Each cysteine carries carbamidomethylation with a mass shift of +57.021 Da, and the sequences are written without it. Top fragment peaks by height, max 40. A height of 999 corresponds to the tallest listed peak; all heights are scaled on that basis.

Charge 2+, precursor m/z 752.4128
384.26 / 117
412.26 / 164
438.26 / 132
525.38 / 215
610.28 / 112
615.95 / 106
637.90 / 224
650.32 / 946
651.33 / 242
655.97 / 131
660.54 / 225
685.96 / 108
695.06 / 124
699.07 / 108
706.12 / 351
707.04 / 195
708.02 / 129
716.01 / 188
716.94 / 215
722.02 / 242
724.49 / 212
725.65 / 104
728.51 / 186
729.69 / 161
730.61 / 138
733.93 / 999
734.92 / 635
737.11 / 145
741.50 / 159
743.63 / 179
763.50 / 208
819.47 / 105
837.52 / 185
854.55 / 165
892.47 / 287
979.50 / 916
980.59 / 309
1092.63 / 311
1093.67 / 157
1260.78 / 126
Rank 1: ALNLISELPDGHPK
Reliability: very strong, 99%
Calculated mass: 1502.8093 Da | Explained intensity: 56% | Bonds covered: 9 of 13 | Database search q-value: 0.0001 | Order taken from the database: N3-L4, P9-D10, G11-H12, P13-K14
Interpreted peaks: 438.26 y(4)+, 650.32 y(6)+ +PD, 763.50 y(7)+ +L, 892.47 y(8)+ +E, 979.50 y(9)+ +S, 1092.63 y(10)+ +I, 660.54 y(12)++ +NL, 716.94 y(13)++ +L, 412.26 b(4)+, 525.38 b(5)+ +I, 741.50 b(7)+ +SE, 854.55 b(8)+ +L, 1260.78 b(12)+, 724.49 b(7)-NH3+, 837.52 b(8)-NH3+, 384.26 a(4)+, 743.63 precursor-H2O++, 651.33 y(6)+ isotope, 725.65 b(7)-NH3+ isotope, 980.59 y(9)+ isotope, 1093.67 y(10)+ isotope

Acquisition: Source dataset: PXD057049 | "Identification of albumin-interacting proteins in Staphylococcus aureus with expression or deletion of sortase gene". This one is from Staphylococcus aureus. Recorded for this sample: genotype: srtA deletion; treatment: albumin bait; extract: albumin pull-down. The digest was prepared with trypsin. For these measurements the instrument was LTQ Orbitrap Elite and fragmentation was done by CID. Fragment m/z values are accurate only to about 0.5.